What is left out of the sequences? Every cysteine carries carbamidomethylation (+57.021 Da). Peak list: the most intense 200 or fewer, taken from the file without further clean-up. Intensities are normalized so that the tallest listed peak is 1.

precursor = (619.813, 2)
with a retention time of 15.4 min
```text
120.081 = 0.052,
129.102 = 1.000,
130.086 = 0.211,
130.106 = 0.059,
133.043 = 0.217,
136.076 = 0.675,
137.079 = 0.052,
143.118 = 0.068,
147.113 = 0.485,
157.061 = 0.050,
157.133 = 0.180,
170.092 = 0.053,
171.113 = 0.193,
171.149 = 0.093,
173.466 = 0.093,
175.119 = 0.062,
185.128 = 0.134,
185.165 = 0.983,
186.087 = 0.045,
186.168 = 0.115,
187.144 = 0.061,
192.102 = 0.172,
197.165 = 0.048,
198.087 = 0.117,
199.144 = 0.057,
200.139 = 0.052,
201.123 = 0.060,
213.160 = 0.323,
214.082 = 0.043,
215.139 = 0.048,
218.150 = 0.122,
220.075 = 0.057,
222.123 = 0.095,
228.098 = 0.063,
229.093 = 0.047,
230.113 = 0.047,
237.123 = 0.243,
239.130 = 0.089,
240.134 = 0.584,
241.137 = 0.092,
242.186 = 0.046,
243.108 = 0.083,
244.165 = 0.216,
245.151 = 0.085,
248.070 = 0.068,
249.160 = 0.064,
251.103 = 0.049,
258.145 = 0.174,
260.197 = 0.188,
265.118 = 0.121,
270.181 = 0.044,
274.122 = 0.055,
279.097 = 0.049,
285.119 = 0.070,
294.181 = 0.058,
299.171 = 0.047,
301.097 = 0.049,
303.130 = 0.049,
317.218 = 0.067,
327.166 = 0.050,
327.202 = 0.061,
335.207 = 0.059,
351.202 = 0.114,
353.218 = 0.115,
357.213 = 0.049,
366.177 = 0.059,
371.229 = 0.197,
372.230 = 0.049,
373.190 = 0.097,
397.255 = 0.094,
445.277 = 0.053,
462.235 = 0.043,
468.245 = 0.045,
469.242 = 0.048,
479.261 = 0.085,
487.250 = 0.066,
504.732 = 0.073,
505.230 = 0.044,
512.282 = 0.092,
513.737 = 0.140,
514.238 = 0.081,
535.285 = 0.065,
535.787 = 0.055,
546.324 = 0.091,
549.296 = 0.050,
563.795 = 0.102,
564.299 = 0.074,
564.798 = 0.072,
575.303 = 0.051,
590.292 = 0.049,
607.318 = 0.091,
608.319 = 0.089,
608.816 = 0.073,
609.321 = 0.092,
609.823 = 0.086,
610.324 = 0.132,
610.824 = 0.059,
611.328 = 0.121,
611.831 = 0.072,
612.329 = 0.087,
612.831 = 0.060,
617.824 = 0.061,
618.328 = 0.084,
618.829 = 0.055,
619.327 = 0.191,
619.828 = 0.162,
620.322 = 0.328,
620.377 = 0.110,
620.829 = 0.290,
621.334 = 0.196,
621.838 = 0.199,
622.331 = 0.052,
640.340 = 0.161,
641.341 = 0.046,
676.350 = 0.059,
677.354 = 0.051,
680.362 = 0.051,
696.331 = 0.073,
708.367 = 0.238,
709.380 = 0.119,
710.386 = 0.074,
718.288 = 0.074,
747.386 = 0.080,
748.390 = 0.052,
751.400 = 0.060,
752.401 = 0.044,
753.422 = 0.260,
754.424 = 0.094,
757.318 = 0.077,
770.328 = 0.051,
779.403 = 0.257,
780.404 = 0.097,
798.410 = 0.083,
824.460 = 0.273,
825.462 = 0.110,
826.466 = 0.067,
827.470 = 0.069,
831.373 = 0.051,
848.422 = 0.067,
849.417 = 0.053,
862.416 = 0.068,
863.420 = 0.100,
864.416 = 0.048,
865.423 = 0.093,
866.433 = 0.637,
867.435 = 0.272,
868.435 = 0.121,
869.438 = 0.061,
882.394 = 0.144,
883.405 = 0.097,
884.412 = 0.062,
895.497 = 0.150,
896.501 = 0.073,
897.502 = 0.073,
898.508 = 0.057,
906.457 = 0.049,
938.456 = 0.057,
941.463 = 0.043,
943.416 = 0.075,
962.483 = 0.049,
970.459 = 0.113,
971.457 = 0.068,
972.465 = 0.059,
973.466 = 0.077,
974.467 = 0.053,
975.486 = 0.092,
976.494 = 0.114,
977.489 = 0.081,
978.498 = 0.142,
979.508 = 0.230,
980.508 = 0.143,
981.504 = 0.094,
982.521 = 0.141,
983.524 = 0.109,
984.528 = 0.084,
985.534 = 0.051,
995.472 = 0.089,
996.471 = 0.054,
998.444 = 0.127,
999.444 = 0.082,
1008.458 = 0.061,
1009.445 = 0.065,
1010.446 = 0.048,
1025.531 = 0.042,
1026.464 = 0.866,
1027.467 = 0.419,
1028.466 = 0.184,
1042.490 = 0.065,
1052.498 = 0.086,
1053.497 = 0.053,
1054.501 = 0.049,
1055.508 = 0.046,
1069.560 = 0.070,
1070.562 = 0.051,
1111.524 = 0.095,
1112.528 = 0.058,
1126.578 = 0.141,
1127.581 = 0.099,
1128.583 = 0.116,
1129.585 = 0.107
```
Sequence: VICSATQQGFK (0.99)
PTMs: only the fixed ones
Elemental formula: C53H87N15O17S
Bond coverage: 9 of 10
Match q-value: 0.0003
Identified fragments: 129.10: y1-H2O, 185.17: a2, 1026.46: y9, 866.43: y8, 147.11: y1, 1027.47: y9+i, 213.16: b2, 867.44: y8+i, 779.40: y7, 708.37: y6, 133.04: C(cam) immonium, 130.09: y1-NH3, 1028.47: y9+2i, 513.74: y9²⁺, 868.44: y8+2i, 186.17: a2+i, 351.20: y3, 373.19: b3, 780.40: y7+i, 607.32: y5, 479.26: y4, 514.24: y9²⁺+i, 504.73: y9-H2O²⁺, 848.42: y8-H2O, 1009.45: y9-NH3, 1008.46: y9-H2O, 869.44: y8+3i, 130.11: y1-H2O+i, 294.18: y2, 120.08: F immonium, 590.29: y5-NH3, 1010.45: y9-NH3+i, 505.23: y9-H2O²⁺+i, 462.24: y4-NH3

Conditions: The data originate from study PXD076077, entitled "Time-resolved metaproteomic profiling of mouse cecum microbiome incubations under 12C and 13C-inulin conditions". Cleaved with trypsin. Data were collected with HCD fragmentation on Orbitrap Fusion.